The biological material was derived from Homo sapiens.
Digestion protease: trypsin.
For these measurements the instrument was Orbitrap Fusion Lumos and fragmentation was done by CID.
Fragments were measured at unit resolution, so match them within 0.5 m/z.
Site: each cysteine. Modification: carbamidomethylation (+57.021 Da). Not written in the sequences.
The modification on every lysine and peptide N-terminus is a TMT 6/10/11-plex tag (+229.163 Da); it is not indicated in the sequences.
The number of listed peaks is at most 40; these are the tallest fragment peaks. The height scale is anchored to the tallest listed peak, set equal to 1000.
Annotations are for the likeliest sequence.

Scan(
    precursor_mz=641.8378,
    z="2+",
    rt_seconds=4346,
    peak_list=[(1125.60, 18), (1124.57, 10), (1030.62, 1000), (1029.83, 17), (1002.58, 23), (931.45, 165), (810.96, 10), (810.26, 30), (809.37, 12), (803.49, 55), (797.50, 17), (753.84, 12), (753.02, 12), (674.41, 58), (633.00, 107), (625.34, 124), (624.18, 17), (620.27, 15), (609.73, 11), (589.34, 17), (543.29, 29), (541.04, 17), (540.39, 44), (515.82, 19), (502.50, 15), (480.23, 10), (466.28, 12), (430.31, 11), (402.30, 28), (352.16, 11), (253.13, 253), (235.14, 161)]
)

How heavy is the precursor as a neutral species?
1281.661 Da, i.e. (m/z − 1.00728) × 2.

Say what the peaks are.
253.13 (y2+ +PH), 430.31 (b2+ +AE), 543.29 (b3+ +L), 674.41 (b4+ +M), 803.49 (b5+ +E), 931.45 (b6+ +Q), 1030.62 (b7+ +V), 235.14 (y2-H2O+), 402.30 (a2+), 1002.58 (a7+), 633.00 (precursor-H2O++)

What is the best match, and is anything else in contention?
AELMEQVPH (99%)

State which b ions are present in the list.
b2, b3, b4, b5, b6 and b7.